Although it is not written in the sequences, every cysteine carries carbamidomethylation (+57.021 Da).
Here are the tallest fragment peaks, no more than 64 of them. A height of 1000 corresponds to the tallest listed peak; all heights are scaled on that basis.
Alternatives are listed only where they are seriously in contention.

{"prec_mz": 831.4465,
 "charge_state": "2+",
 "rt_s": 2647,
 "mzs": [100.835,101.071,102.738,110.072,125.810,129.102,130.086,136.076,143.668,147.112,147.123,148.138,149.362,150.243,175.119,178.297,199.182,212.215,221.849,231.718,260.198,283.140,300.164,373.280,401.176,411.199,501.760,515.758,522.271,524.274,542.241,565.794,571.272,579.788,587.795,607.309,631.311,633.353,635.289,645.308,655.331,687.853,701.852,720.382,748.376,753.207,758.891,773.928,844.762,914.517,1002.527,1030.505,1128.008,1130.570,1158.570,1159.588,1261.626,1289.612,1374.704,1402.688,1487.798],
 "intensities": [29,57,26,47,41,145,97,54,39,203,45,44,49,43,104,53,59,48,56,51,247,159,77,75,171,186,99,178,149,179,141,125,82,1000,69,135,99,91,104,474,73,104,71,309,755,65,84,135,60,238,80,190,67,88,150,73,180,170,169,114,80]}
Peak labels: 579.79 b10++; 748.38 b6+; 645.31 b11++; 720.38 a6+; 260.20 y2+; 914.52 y8+; 147.11 y1+; 1030.51 b9+; 411.20 internal PGQQ; 515.76 b9++; 401.18 b3+; 1289.61 b11+; 1374.70 a12+; 283.14 internal PGQ; 1158.57 b10+; 129.10 y1-H2O+; 542.24 internal PGQQM; 773.93 y13++; 1402.69 b12+; 635.29 b5+; 130.09 y1-NH3+; 1130.57 a10+; 571.27 b10-NH3++; 373.28 y3+; 701.85 b12++; 101.07 Imm-Q; 110.07 Imm-H
Putative peptide: DERPHLPGQQMILK, 99%
Monoisotopic mass: 1660.8719 Da | Protein match: Complement C3 (C3, A0A6J2C6Z1) | Protein's organism: Zalophus californianus | Stretches of unproven order: E2-R3, P4-H5, P7-Q9

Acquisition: organism=Zalophus californianus. Sample conditions: material: plasma, undepleted. The peptides result from digestion with trypsin. The measurements were made on Orbitrap Fusion Lumos.